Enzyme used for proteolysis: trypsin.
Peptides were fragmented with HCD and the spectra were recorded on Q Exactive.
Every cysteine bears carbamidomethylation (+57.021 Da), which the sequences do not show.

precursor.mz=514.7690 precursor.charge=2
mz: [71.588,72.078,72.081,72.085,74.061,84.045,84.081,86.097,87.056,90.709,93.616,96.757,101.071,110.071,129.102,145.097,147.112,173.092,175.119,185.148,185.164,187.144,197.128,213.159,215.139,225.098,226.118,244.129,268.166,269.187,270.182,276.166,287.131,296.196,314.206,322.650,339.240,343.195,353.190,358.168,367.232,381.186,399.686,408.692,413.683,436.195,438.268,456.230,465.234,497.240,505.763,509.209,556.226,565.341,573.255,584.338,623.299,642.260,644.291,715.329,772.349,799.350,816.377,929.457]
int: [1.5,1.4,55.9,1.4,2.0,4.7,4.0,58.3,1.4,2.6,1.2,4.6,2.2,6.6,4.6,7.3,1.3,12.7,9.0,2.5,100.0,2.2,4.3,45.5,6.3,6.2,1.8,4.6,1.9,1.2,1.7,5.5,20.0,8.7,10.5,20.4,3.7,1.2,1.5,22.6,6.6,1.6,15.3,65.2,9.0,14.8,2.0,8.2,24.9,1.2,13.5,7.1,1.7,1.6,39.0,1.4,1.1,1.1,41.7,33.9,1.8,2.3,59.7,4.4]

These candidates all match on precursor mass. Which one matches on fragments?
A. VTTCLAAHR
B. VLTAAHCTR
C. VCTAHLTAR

Candidate B: VLTAAHCTR.

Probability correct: 99%
Peak assignments:
ion	m/z
imm. V	72.081
imm. T	74.061
imm. L/I	86.097
imm. H	110.071
internal TA-CO	145.097
internal TA	173.092
y1+	175.119
a2+	185.164
internal LT-CO	187.144
internal LT-H2O	197.128
b2+	213.159
internal LT	215.139
internal TAA-H2O	226.118
internal TAA	244.129
y2+	276.166
y4++	287.131
b3-H2O+	296.196
b3+	314.206
y5++	322.650
y6++	358.168
b4-H2O+	367.232
internal TAAH	381.186
y7-H2O++	399.686
y7++	408.692
y3+	436.195
b5-H2O+	438.268
y8-H2O++	456.230
y8++	465.234
parent-H2O++	505.763
y4-NH3+	556.226
y4+	573.255
y5+	644.291
y6+	715.329
y7-NH3+	799.350
y7+	816.377
y8+	929.457